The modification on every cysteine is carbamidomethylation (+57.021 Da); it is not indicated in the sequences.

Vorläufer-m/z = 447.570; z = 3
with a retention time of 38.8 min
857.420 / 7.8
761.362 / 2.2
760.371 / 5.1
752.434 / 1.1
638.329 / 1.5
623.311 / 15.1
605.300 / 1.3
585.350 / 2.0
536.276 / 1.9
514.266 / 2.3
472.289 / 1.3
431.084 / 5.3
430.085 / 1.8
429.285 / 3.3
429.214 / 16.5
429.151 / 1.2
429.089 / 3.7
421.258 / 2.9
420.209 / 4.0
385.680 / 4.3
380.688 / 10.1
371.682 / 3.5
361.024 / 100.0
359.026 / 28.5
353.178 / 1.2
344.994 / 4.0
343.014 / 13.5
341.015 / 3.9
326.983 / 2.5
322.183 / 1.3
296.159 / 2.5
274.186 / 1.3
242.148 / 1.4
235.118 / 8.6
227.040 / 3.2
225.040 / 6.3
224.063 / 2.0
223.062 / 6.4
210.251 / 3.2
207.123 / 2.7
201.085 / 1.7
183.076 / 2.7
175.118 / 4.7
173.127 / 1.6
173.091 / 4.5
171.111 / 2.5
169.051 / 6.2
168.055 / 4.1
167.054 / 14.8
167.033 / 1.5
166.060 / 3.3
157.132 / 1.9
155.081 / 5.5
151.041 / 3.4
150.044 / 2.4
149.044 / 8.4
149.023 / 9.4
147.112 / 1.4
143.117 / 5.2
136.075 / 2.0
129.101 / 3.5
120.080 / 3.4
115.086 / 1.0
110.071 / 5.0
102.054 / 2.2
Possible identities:
  EALGLPHSDVFR (prob. 99%)
Modified residues: none; Chemical formula: C60H93N17O18; Calculated monoisotopic mass: 1339.6884 Da; Matched intensity: 26%; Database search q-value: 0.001
Annotation: 175.118: y1 +R, 322.183: y2 +F, 421.258: y3 +V, 536.276: y4 +D, 623.311: y5 +S, 760.371: y6 +H, 380.688: y6++, 857.420: y7 +P, 429.214: y7++, 514.266: y9++ +GL, 201.085: b2 +EA, 605.300: y5-H2O, 371.682: y6-H2O++, 420.209: y7-H2O++, 183.076: b2-H2O, 296.159: b3-H2O, 353.178: b4-H2O, 102.054: a1, 173.091: a2, 242.148: int. ALG, 110.071: immonium H, 120.080: immonium F

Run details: Proteolytic enzyme: trypsin. The instrument in this experiment was Q Exactive HF-X.